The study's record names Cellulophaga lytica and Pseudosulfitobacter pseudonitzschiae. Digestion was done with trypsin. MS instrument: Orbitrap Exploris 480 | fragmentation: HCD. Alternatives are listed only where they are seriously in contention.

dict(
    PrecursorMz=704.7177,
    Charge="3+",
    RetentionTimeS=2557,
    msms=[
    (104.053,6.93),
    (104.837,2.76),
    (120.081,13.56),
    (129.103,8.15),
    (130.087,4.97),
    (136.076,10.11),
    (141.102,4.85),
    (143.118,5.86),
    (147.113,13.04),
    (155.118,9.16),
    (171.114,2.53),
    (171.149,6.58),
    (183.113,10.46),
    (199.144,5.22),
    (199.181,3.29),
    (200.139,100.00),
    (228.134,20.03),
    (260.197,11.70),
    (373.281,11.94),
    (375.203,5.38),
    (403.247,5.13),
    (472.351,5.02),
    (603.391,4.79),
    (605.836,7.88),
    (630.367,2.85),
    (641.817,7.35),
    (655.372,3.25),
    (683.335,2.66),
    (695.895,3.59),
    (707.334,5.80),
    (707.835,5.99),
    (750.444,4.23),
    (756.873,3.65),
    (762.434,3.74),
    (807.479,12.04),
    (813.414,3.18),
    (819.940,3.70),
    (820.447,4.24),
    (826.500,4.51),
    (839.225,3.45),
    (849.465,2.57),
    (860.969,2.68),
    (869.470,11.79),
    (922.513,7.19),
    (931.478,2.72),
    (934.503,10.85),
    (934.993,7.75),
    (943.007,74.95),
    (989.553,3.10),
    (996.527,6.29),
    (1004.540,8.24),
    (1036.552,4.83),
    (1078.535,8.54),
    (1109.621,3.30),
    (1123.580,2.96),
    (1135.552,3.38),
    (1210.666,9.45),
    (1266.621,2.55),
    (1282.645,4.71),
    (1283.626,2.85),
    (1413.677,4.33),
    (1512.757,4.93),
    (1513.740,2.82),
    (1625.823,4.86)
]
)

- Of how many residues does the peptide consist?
  It contains 18 residues.

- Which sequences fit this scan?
    NIFVRPVYSNDGFMVLLK, 0.99

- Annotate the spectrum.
  104.053,M immonium
120.081,F immonium
129.103,y1-H2O
130.087,y1-NH3
136.076,Y immonium
147.113,y1
200.139,a2
228.134,b2
260.197,y2
373.281,y3
375.203,b3
403.247,internal FVR
472.351,y4
603.391,y5
630.367,b5
807.479,y7
819.940,y14++
820.447,y14++ isotope
826.500,b7
860.969,y15-NH3++
869.470,y15++
922.513,y8
934.503,y16-NH3++
943.007,y16++
989.553,b8
1036.552,y9
1123.580,y10